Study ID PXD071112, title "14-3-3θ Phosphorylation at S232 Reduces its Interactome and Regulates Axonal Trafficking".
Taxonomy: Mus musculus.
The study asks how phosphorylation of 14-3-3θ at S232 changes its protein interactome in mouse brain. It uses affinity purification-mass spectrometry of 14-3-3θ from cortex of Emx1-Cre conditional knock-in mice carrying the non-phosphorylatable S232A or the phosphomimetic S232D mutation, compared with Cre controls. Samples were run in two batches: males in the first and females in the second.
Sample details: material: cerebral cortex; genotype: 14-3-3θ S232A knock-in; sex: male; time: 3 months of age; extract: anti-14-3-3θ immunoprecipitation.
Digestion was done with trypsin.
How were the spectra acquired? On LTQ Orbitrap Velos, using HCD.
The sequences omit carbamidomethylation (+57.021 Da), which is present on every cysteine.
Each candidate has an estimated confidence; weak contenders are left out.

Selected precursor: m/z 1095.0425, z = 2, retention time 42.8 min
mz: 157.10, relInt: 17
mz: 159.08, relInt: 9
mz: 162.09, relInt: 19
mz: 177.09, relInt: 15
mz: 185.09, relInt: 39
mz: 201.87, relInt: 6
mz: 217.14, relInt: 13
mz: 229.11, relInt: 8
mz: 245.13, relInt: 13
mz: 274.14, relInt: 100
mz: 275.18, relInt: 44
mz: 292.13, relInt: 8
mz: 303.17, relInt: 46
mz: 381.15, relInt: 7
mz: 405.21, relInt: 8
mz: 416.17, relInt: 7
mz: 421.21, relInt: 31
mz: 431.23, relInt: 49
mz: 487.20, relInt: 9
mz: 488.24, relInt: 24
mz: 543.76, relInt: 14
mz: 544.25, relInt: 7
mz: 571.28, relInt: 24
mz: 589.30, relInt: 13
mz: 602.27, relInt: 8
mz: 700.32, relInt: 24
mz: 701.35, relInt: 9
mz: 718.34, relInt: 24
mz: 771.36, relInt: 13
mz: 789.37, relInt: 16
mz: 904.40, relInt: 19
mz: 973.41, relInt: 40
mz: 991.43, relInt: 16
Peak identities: y2 = 177.09 | y3 = 274.14 | y4 = 421.21 | b2 = 303.17 | b3 = 431.23 | b4 = 488.24 | b5 = 589.30 | b6 = 718.34 | b7 = 789.37 | b8 = 904.40 | b9 = 991.43 | y2-H2O = 159.08 | b5-H2O = 571.28 | b6-H2O = 700.32 | b7-H2O = 771.36 | b9-H2O = 973.41 | a2 = 275.18 | internal-PS-CO = 157.10 | internal-PS = 185.09 | internal-FP = 245.13 | internal-YQ = 292.13 | internal-IFSG = 405.21 | internal-QGTE = 416.17
Assignment: (+26)-IYQGTEADSIFSGFLIFPSA, strong, 90%
Monoisotopic mass: 2188.0728 Da
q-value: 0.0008
Measured neutral mass: 2188.070 Da